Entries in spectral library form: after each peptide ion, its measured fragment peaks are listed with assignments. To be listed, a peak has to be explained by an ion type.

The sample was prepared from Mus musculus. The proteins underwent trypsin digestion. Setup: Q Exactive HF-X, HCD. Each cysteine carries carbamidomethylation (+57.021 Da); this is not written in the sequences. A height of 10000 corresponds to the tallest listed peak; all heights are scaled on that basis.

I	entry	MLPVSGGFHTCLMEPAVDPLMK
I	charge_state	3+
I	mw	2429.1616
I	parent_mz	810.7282
Mass | Abund | ion
104.053 | 1797 | imm M
110.071 | 580 | imm H
120.081 | 881 | imm F
129.102 | 1426 | y1-H2O
147.113 | 998 | y1
169.098 | 602 | PA internal
169.134 | 6987 | PV-CO internal
197.129 | 3396 | PV internal
211.144 | 831 | LP internal
217.137 | 10000 | a2
245.132 | 2693 | b2
278.153 | 1881 | y2
284.159 | 875 | PVS internal
298.140 | 598 | EPA internal
342.186 | 828 | b3
383.192 | 1765 | PAVD internal
435.742 | 3081 | y8 2+
488.291 | 8818 | y4
594.267 | 974 | b11 2+
603.318 | 1624 | y5
702.394 | 730 | y6
729.357 | 1235 | y20 3+
821.401 | 479 | y14 2+
870.477 | 7358 | y8
951.951 | 619 | y17 2+
995.465 | 4185 | y18 2+
999.519 | 1418 | y9
1044.997 | 972 | y19 2+
1093.527 | 4219 | y20 2+
1130.565 | 1123 | y10
1187.537 | 1191 | b11
ID confidence: 99%

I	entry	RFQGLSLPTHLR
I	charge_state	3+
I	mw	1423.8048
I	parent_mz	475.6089
Mass | Abund | ion
101.071 | 971 | imm Q
110.072 | 2601 | imm H
120.081 | 6456 | imm F
175.119 | 4996 | y1
312.186 | 3794 | y5 2+
425.263 | 1209 | y3
489.254 | 2002 | b4
526.312 | 1927 | y4
602.346 | 1509 | b5
623.363 | 10000 | y5
661.381 | 893 | a6
671.363 | 2638 | b6-H2O
689.374 | 4841 | b6
774.463 | 1746 | a7
802.461 | 1468 | b7
ID confidence: 99%

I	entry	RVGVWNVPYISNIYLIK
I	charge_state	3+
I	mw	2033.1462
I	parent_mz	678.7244
Mass | Abund | ion
120.081 | 8096 | b2-NH3 2+
129.102 | 4929 | y1-H2O
130.086 | 1436 | y1-NH3
136.076 | 2532 | imm Y
147.113 | 2747 | y1
159.091 | 2224 | imm W
187.144 | 1672 | y3 2+
197.129 | 1003 | VP internal
199.181 | 1484 | LI-CO internal
201.124 | 1444 | IS internal
227.175 | 1111 | LI internal
233.129 | 3391 | PY-CO internal
260.197 | 1249 | y2
261.124 | 3455 | PY internal
356.699 | 1150 | b6 2+
412.267 | 2308 | b4
536.346 | 976 | y4
598.344 | 1112 | b5
612.360 | 2078 | y10 2+
712.387 | 10000 | b6
783.464 | 4365 | a7
811.457 | 5264 | b7
850.507 | 3098 | y7
963.581 | 2423 | y8
1126.635 | 1312 | y9
1223.701 | 4160 | y10
ID confidence: 99%

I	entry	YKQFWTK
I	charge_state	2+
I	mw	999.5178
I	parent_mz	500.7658
Mass | Abund | ion
101.071 | 365 | imm Q
120.081 | 733 | imm F
129.102 | 10000 | y1-H2O
130.087 | 1279 | y1-NH3
136.076 | 3949 | imm Y
147.113 | 1777 | y1
159.092 | 596 | imm W
248.161 | 834 | y2
292.166 | 855 | b2
419.236 | 1128 | y6 2+
420.226 | 443 | b3
434.240 | 727 | y3
581.312 | 916 | y4
691.359 | 764 | y5-H2O
692.345 | 1366 | y5-NH3
709.368 | 2383 | y5
837.467 | 780 | y6
ID confidence: 99%

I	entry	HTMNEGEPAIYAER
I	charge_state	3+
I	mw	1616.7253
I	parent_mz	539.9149
Mass | Abund | ion
102.055 | 6082 | imm E
104.053 | 2592 | imm M
110.072 | 8151 | imm H
136.076 | 3785 | imm Y
141.102 | 3532 | PA-CO internal
169.097 | 6142 | PA internal
175.119 | 3426 | y1
187.071 | 2237 | EG internal
239.114 | 3538 | b2
282.182 | 1409 | PAI internal
307.122 | 2604 | b5 2+
375.199 | 2458 | y3
410.222 | 8538 | y7 2+
484.196 | 2924 | b4
538.262 | 9511 | y4
613.238 | 2258 | b5
651.346 | 8103 | y5
670.260 | 3574 | b6
722.383 | 5909 | y6
781.293 | 1598 | b7-H2O
782.284 | 1174 | b7-NH3
799.302 | 6773 | b7
819.436 | 10000 | y7
967.397 | 1580 | b9
ID confidence: 99%